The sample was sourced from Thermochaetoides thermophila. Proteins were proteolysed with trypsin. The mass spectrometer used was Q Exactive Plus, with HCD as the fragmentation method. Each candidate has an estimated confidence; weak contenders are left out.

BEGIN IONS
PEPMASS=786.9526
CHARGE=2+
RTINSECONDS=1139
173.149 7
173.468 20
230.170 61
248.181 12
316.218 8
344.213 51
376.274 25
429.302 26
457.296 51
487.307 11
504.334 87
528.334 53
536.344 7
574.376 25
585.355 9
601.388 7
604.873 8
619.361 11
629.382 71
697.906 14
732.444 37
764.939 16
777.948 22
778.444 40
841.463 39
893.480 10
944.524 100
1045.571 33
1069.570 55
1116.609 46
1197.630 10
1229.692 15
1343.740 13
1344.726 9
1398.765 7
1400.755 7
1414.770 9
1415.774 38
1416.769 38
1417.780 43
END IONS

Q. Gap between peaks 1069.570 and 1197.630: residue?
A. gap=128.060; residue=glutamine (Q); residue mass=128.059

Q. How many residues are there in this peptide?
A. A total of 10 residues.

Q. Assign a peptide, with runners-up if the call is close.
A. (tmt)-NIATPDLDQK(tmt)
Reliability: 99%
Other contenders: nothing close

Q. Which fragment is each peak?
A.
230.170 → cleaved tag
316.218 → a(1)
344.213 → b(1)
376.274 → y(1)
429.302 → a(2)
457.296 → b(2)
487.307 → y(2)-NH3
504.334 → y(2)
528.334 → b(3)
601.388 → a(4)
619.361 → y(3)
629.382 → b(4)
732.444 → y(4)
777.948 → p-H2O²⁺
778.444 → p-NH3²⁺
841.463 → b(6)
944.524 → y(6)
1045.571 → y(7)
1069.570 → b(8)
1116.609 → y(8)
1197.630 → b(9)
1229.692 → y(9)

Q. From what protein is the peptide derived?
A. AP complex subunit beta (CTHT_0019150, G0S302, Chaetomium thermophilum), residues 62 to 71.